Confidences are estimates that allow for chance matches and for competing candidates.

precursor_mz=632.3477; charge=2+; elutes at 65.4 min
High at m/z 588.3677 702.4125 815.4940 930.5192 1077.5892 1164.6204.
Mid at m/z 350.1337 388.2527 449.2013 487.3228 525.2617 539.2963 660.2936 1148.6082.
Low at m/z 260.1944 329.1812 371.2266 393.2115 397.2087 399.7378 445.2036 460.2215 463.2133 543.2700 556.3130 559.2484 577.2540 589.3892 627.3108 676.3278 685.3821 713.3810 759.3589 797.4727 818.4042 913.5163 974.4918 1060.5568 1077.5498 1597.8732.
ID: VSFDLNTVQIK [very high, 99%]
Formula: C57H94N14O18
Calculated monoisotopic mass: 1262.6871 Da
Precursor mass error: -4.9 ppm
Cleavages seen: 9 of 10
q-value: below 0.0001
Protein match: Next to BRCA1 gene 1 protein (NBR1, A6QQS9)
Location: 37-47
Taxon: Bos taurus
Explained peaks: 702.4125: y6, 930.5192: y8, 815.4940: y7, 1077.5892: y9, 1164.6204: y10, 588.3677: y5, 350.1337: int SFD, 449.2013: b4, 388.2527: y3, 487.3228: y4, 539.2963: y9^2+, 685.3821: y6-NH3, 260.1944: y2, 371.2266: y3-NH3, 759.3589: b7-H2O, 329.1812: int LNT, 676.3278: b6, 1060.5568: y9-NH3, 399.7378: y7-NH3^2+, 463.2133: int SFDL

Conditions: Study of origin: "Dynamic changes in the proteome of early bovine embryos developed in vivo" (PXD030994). Source organism: Bos taurus. Recorded for this sample: strain: Holstein (donor dams); material: pooled embryos; setting: developed in vivo; time: 8-12 cell stage. Digestion: trypsin. The spectra were recorded on timsTOF Pro.